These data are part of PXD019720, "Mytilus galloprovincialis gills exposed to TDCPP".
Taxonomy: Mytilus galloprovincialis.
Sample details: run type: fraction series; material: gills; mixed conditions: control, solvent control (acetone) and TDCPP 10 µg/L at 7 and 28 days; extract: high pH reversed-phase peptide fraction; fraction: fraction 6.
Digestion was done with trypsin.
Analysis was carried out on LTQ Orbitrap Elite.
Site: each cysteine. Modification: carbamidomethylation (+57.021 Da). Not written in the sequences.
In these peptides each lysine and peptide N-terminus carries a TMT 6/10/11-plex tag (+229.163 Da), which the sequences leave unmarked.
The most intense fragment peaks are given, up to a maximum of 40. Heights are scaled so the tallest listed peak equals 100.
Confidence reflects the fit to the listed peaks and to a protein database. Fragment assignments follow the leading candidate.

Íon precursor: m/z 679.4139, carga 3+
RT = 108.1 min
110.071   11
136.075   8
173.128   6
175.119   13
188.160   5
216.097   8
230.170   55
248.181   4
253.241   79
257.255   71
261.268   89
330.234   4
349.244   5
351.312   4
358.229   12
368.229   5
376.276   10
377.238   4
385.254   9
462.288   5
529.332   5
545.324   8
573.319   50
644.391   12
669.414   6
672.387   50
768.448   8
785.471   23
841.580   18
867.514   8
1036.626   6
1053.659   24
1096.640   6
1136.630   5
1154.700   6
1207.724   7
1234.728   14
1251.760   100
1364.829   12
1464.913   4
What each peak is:
175.119 y1
385.254 y3
841.580 y5
1053.659 y7
1154.700 y8
1251.760 y9
358.229 b1
573.319 b3
672.387 b4
785.471 b5
368.229 y3-NH3
1036.626 y7-NH3
1234.728 y9-NH3
768.448 b5-NH3
330.234 a1
545.324 a3
644.391 a4
216.097 int. SQ
669.414 int. PDKV
867.514 int. PTPDKV
230.170 cleaved tag
Hits:
#1 QSQVIPTPDKVPLR: near certain, 99%
Modifications: only the fixed ones; Chemical formula: C86[13C]8H160N22[15N]2O25; Precursor error: +0.2 ppm; Matched intensity: 56%; Bonds covered: 9 of 13; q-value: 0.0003; Protein: Uncharacterized protein (MGAL_10B086313, A0A8B6H7L9); Location: 1032-1045; Organism: Mytilus galloprovincialis; Order not fixed by the main ion series: S2-Q3, P8-D9, K10-V11, P12-L13